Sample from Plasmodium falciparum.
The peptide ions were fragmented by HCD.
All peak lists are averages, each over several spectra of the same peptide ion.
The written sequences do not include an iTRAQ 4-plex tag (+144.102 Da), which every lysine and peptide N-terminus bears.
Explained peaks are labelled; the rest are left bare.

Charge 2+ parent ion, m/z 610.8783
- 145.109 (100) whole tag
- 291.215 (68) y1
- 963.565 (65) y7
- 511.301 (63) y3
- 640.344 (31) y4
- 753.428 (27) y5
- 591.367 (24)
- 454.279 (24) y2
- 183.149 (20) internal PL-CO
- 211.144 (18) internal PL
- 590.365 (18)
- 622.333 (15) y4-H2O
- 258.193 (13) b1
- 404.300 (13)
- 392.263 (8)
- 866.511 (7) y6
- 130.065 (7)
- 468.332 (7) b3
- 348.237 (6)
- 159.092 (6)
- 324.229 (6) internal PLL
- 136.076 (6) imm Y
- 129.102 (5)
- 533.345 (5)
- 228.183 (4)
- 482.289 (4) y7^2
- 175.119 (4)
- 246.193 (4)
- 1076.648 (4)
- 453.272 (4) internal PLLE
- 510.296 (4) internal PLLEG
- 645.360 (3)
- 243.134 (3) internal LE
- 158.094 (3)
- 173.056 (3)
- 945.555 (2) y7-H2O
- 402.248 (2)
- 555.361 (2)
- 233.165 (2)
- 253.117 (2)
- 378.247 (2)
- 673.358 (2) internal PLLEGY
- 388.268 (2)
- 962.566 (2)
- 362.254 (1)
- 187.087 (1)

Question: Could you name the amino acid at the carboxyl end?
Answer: Lysine (K).

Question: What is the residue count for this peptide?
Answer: 8 amino acid residues.

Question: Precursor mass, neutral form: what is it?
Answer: Take the m/z, subtract 1.00728, multiply what remains by 2, and you get 1219.742 Da.

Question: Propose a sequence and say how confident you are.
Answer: IPLLEGYK
Certainty: 99%
Close rivals: none close

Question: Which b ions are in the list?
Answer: b1 and b3.

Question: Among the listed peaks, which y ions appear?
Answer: y1, y2, y3, y4, y5, y6 and y7.

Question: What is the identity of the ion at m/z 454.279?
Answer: The ion y2 gives the peak at m/z 454.279; it corresponds to the last 2 residues (YK), charge 1+.